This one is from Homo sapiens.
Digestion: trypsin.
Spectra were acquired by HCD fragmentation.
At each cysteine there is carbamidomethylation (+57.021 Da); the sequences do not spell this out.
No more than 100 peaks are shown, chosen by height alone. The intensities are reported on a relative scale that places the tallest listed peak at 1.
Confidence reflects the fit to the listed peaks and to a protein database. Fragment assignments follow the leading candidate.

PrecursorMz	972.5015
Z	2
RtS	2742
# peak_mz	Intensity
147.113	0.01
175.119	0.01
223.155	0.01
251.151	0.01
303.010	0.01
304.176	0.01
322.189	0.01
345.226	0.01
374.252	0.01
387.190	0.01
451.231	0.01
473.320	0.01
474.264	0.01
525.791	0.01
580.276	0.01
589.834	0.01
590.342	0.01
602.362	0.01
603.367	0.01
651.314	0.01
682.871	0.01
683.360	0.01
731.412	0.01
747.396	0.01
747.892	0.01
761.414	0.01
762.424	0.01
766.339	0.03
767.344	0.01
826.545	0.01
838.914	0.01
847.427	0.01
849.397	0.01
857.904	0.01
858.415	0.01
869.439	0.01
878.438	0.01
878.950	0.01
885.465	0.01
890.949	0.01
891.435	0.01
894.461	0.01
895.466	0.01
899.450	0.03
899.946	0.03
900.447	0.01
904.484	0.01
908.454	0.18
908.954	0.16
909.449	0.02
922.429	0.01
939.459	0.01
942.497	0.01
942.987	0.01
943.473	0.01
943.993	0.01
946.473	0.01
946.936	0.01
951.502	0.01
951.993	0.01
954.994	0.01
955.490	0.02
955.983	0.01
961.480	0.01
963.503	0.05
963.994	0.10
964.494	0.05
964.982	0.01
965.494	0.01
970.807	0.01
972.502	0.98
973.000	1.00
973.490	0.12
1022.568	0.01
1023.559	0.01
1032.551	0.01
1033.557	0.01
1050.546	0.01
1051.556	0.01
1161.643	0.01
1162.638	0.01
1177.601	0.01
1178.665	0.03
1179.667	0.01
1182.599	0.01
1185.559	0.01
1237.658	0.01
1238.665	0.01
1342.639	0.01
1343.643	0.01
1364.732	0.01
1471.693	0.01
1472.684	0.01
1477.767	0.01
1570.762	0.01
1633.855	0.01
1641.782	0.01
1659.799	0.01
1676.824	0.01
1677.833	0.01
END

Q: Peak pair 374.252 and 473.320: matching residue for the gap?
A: The two peaks differ by 99.068; this matches valine (V), residue mass 99.068.

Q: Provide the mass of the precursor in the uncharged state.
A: Result 1942.988 Da; calc: (m/z − 1.00728) × 2.

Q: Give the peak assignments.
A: 973.000 = p^2 13C, 972.502 = p^2, 963.994 = p-NH3^2, 964.494 = p-NH3^2 13C, 963.503 = p-H2O^2, 766.339 = b7, 899.946 = b15^2 13C, 899.450 = b15^2, 1178.665 = y9, 1342.639 = b11, 473.320 = y4, 602.362 = y5, 251.151 = b2, 1179.667 = y9 13C, 223.155 = a2, 900.447 = b15^2 13C2, 1471.693 = b12, 767.344 = b7 13C, 589.834 = y9^2, 747.396 = y12^2, 1472.684 = b12 13C, 1343.643 = b11 13C, 1022.568 = y8, 922.429 = b8, 1050.546 = b9, 747.892 = y12^2 13C, 890.949 = b15-NH3^2, 580.276 = b5, 847.427 = y14^2, 1676.824 = y14-NH3, 1677.833 = y14-NH3 13C, 451.231 = b4, 894.461 = y7, 682.871 = y11^2, 1161.643 = y9-NH3, 731.412 = y6, 603.367 = y5 13C, 651.314 = b6, 1641.782 = b14, 322.189 = b3, 1162.638 = y9-NH3 13C, 304.176 = b3-H2O, 1051.556 = b9 13C, 1364.732 = y11, 374.252 = y3, 147.113 = y1, 1570.762 = b13, 895.466 = y7 13C, 838.914 = y14-NH3^2

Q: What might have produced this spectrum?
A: HIAEEADRKYEEVARK
Reliability: very strong